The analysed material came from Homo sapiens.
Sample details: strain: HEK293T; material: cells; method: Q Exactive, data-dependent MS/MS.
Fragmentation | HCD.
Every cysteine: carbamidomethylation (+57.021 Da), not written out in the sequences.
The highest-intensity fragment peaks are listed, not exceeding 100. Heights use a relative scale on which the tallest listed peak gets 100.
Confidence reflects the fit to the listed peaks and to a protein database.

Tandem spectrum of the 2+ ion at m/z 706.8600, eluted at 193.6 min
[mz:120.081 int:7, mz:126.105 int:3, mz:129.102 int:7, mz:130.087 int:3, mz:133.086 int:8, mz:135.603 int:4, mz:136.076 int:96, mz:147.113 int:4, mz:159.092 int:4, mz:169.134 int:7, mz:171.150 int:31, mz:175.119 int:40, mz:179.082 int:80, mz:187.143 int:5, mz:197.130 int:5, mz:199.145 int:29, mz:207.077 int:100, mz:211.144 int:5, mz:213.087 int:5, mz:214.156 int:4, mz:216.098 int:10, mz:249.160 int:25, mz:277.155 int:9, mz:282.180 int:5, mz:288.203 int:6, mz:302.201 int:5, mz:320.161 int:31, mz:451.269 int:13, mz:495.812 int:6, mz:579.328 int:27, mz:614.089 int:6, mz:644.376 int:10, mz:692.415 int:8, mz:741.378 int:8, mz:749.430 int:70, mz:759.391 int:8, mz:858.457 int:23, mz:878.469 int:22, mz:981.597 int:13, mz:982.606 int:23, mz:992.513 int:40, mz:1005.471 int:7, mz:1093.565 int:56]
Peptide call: [Carbamyl]-YLTNEGIQYLR, probability 0.90
Monoisotopic mass: 1411.7096 Da; Intensity explained: 72%; Backbone bonds with an ion: 10 of 10; Source protein: Small ribosomal subunit protein eS10 (RPS10, P46783); Position in protein: 70-80; Protein's organism: Homo sapiens; Measured neutral mass: 1411.705 Da; Order taken from the database: none
Fragment annotation: [(136.08, "Imm-Y"), (175.12, "y1"), (179.08, "a1"), (207.08, "b1"), (216.10, "internal TN"), (249.16, "internal YL-CO"), (277.16, "internal YL"), (288.20, "y2"), (320.16, "b2"), (451.27, "y3"), (579.33, "y4"), (692.42, "y5"), (749.43, "y6"), (878.47, "y7"), (992.51, "y8"), (1093.57, "y9")]